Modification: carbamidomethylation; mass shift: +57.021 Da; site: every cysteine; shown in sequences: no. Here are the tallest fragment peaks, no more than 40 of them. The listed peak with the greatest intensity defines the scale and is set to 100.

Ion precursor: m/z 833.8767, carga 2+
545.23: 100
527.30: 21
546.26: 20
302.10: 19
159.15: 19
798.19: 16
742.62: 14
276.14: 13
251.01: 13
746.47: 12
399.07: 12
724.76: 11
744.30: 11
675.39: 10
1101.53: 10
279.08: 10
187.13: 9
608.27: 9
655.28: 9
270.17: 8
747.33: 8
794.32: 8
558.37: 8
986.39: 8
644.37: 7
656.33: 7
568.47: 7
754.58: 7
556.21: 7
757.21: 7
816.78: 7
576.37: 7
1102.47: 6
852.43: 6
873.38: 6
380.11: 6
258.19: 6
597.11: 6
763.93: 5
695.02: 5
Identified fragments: 276.14 = y2 +EK, 545.23 = y5 +PGD, 744.30 = y7 +AQ, 873.38 = y8 +E, 986.39 = y9 +L, 1101.53 = y10 +D, 187.13 = b2 +SV, 302.10 = b3 +D, 794.32 = b7, 258.19 = y2-H2O, 527.30 = y5-H2O, 655.28 = y6-H2O, 159.15 = a2, 546.26 = y5 M+1, 1102.47 = y10 M+1
Best match: SVDYTDLEAQPGDEK (99%)
Modifications: none | Elemental formula: C70H107N17O30 | Calculated mass: 1665.7370 Da | Precursor mass error: +1.1 ppm | Explained intensity: 55% | Cleavages seen: 8 of 14 | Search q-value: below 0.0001 | Organism: Trichodesmium erythraeum | Measured neutral mass: 1665.739 Da

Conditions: Organism: Trichodesmium erythraeum IMS101. Sample details: strain: IMS101. Protein cleavage by trypsin. Spectrometer: Orbitrap Fusion. Fragment tolerance: 0.5 m/z.